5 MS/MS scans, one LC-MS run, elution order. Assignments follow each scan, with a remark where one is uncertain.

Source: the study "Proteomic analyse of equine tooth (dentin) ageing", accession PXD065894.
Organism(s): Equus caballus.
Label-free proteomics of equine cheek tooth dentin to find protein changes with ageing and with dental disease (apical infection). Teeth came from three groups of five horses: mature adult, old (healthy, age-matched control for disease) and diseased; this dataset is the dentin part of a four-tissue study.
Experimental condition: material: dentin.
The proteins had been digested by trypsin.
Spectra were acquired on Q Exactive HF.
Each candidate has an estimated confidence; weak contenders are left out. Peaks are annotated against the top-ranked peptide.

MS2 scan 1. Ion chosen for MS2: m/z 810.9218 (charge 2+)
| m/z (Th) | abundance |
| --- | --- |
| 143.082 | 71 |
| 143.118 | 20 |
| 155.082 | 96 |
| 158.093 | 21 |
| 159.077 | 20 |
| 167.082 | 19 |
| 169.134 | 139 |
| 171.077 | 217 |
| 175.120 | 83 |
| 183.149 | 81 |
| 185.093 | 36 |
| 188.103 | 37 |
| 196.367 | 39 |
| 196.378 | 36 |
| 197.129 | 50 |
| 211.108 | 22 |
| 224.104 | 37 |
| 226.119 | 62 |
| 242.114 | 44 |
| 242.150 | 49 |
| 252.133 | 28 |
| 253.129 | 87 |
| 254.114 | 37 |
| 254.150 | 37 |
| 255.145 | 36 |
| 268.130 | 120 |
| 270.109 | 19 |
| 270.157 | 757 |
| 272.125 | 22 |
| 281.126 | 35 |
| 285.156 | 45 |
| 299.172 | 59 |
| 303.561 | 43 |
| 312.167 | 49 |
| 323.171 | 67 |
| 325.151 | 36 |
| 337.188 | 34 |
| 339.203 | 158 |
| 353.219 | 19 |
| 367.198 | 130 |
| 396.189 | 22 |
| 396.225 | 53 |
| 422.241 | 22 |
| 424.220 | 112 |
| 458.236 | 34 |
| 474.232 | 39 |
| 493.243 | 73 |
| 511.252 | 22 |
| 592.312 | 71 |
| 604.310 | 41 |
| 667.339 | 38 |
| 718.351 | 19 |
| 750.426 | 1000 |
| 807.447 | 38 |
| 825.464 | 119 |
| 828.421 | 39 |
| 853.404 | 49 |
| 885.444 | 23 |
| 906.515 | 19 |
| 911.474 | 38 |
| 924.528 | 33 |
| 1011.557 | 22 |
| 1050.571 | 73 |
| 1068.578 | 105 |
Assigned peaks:
y1 +R	175.120
y9	825.464
y10 +V	924.528
y11 +S	1011.557
y12 +G	1068.578
b10	853.404
y1-NH3	158.093
y2-NH3	255.145
y3-NH3	312.167
y12-H2O	1050.571
a2	159.077
a3	272.125
Peptide: GEP[Oxidation]GPVGSVGP[Oxidation]VGAVGPR - 35%

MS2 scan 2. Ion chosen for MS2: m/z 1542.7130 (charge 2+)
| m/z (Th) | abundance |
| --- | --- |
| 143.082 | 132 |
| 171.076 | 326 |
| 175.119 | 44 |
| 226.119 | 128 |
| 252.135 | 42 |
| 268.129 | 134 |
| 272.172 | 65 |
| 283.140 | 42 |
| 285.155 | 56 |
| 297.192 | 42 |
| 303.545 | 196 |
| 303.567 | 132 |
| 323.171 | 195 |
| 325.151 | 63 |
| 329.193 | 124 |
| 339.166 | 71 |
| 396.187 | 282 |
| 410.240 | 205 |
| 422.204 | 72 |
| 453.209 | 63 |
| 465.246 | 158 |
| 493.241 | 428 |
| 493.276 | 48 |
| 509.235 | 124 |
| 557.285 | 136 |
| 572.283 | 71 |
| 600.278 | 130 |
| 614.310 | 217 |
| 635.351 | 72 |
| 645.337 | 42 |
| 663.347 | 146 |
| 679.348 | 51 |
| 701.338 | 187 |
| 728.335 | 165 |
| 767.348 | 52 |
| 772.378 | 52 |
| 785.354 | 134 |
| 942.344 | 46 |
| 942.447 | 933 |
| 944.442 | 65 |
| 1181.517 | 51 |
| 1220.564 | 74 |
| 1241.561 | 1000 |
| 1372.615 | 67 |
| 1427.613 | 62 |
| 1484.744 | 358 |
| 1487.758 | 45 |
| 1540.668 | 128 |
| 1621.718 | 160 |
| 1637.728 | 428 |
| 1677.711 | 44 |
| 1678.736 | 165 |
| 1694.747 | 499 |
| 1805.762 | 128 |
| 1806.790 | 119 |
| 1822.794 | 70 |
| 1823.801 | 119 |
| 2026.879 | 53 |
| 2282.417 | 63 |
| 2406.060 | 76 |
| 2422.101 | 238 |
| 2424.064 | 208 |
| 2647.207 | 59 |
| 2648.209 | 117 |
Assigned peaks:
y1 +R	175.119
y2 +P	272.172
y3 +G	329.193
y5 +PM	557.285
y6 +G	614.310
y7 +S	701.338
y8 +A	772.378
y10 +P[Oxidation]G	942.447
y13 +P[Oxidation]GE	1241.561
y15 +GE	1427.613
y16 +P[Oxidation]	1540.668
y17 +P	1637.728
y18 +G	1694.747
y19 +Q	1822.794
y21 +GF	2026.879
y25	2422.101
y28 +PGA	2647.207
y29^2+ +P	1372.615
b8	663.347
y18-NH3	1677.711
y19-NH3	1805.762
b4-H2O	323.171
b8-H2O	645.337
a8	635.351
int(P[Oxidation]G-CO)	143.082
int(P[Oxidation]G)	171.076
int(PQ)	226.119
int(GPP)	252.135
int(P[Oxidation]GP)	268.129
int(GPQ)	283.140
int(GPP[Oxidation]G)	325.151
int(PGAP[Oxidation])	339.166
int(P[Oxidation]GPQ)	396.187
int(P[Oxidation]GPPG)	422.204
int(P[Oxidation]GPQG)	453.209
int(P[Oxidation]GPPGA)	493.241
int(P[Oxidation]GPQGF)	600.278
y19 M+1	1823.801
y28 M+1	2648.209
Peptide: GLP[Oxidation]GPPGAP[Oxidation]GPQGFQGPP[Oxidation]GEP[Oxidation]GEP[Oxidation]GASGPMGPR - 65%

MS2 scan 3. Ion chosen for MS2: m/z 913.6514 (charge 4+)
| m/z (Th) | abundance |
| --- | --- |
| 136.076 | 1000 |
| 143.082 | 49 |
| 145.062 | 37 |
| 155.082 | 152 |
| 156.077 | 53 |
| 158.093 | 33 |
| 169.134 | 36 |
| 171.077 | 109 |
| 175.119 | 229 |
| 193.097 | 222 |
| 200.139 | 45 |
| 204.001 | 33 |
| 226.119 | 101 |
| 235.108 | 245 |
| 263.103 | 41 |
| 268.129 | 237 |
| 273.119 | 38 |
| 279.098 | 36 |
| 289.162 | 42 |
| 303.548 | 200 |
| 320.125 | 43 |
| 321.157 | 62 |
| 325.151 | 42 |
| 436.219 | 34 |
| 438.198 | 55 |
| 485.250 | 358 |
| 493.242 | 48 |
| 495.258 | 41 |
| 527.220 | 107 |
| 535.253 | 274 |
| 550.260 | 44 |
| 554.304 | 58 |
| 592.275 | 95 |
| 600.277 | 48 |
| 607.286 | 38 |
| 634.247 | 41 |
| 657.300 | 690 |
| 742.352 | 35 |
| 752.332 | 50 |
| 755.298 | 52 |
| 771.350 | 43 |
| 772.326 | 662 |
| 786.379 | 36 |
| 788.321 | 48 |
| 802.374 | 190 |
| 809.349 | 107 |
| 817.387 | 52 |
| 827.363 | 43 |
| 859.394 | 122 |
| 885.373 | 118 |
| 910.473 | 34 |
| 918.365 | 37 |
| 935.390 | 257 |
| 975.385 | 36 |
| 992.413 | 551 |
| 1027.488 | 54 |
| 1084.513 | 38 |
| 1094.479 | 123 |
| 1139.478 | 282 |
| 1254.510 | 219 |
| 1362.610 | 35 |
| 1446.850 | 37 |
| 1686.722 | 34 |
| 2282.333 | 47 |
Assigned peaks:
y1 +R	175.119
y3 +FY	485.250
y4 +D	600.277
y5 +G	657.300
y6 +D	772.326
y7 +Y	935.390
y8 +G	992.413
y9 +F	1139.478
y10 +D	1254.510
b2 +GS	145.062
b3 +Q	273.119
b10	827.363
b13 +PP[Oxidation]G	1094.479
y1-NH3	158.093
y2-NH3	321.157
y6-NH3	755.298
y7-NH3	918.365
y8-NH3	975.385
b6-H2O	527.220
b9-H2O	752.332
b10-H2O	809.349
int(P[Oxidation]G-CO)	143.082
int(GP)	155.082
int(P[Oxidation]G)	171.077
int(GPA)	226.119
int(DF-CO)	235.108
int(DF)	263.103
int(GPP[Oxidation])	268.129
int(YD)	279.098
int(DFG)	320.125
int(GPP[Oxidation]G)	325.151
int(PAGPP[Oxidation])	436.219
int(P[Oxidation]GPP[Oxidation]G)	438.198
int(PAGPP[Oxidation]G)	493.242
int(PP[Oxidation]GPP[Oxidation]G)	535.253
immonium Y	136.076
Peptide: GSQGSQGPAGPP[Oxidation]GPP[Oxidation]GPP[Oxidation]GPPGPSGGGYDFGYDGDFYR - 10%; GSQGSQGPAGPP[Oxidation]GPP[Oxidation]GPPGPP[Oxidation]GPSGGGYDFGYDGDFYR - 10%; GSQGSQGPAGPP[Oxidation]GPPGPP[Oxidation]GPP[Oxidation]GPSGGGYDFGYDGDFYR - 10%

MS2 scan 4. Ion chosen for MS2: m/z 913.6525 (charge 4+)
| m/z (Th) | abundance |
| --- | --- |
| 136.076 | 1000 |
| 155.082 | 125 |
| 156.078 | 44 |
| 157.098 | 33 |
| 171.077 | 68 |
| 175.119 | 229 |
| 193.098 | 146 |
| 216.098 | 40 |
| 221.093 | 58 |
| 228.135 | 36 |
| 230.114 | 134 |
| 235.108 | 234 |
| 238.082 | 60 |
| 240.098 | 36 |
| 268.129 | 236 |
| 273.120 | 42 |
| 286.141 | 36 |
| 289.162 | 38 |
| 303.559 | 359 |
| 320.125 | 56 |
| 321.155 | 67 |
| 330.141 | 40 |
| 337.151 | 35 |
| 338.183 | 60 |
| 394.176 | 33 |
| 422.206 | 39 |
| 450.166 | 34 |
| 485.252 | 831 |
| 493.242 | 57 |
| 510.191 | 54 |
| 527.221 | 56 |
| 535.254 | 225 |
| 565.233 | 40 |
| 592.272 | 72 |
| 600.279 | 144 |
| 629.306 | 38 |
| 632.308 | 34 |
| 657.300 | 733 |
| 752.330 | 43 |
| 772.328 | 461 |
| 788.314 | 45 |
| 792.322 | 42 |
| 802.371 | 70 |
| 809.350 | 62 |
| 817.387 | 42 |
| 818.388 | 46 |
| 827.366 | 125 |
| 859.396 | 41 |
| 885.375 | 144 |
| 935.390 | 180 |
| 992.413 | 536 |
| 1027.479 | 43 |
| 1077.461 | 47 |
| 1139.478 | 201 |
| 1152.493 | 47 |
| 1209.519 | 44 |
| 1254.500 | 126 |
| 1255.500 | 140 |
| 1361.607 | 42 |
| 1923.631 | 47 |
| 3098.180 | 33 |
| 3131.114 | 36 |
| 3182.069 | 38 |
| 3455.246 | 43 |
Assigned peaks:
y1 +R	175.119
y2 +Y	338.183
y3 +F	485.252
y4 +D	600.279
y5 +G	657.300
y6 +D	772.328
y7 +Y	935.390
y8 +G	992.413
y9 +F	1139.478
y10 +D	1254.500
b3 +GSQ	273.120
b4 +G	330.141
b10	827.366
b16	1361.607
y2-NH3	321.155
b6-H2O	527.221
b9-H2O	752.330
b10-H2O	809.350
b13-NH3	1077.461
int(GP)	155.082
int(P[Oxidation]G)	171.077
int(GY-CO)	193.098
int(SQ)	216.098
int(GY)	221.093
int(GPP[Oxidation])	268.129
int(DFG)	320.125
int(P[Oxidation]GPPG)	422.206
int(PAGPP[Oxidation]G)	493.242
int(PP[Oxidation]GPP[Oxidation]G)	535.254
immonium Y	136.076
y10 M+1	1255.500
Peptide: GSQGSQGPAGPP[Oxidation]GPP[Oxidation]GPP[Oxidation]GPPGPSGGGYDFGYDGDFYR - 15%; GSQGSQGPAGPP[Oxidation]GPP[Oxidation]GPPGPP[Oxidation]GPSGGGYDFGYDGDFYR - 15%

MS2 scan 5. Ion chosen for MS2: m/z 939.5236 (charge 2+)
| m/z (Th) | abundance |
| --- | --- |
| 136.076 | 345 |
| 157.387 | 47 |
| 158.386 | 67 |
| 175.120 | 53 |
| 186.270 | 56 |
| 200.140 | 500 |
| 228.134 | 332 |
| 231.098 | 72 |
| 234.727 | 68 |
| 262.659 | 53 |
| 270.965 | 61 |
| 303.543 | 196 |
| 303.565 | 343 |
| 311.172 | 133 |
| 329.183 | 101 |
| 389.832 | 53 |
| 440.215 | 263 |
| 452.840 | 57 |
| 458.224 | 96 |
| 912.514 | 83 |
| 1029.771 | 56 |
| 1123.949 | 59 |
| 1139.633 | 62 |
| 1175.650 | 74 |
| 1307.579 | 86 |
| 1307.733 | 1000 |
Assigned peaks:
y1 +R	175.120
y8	912.514
y10 +NL	1139.633
y12 +PA	1307.733
b2 +[Carbamidomethyl]-GL	228.134
b3 +T	329.183
b4 +E	458.224
b3-H2O	311.172
b4-H2O	440.215
a2	200.140
int(TE)	231.098
Peptide: [Carbamidomethyl]-GLTEIPANLPEGIVEIR - 35%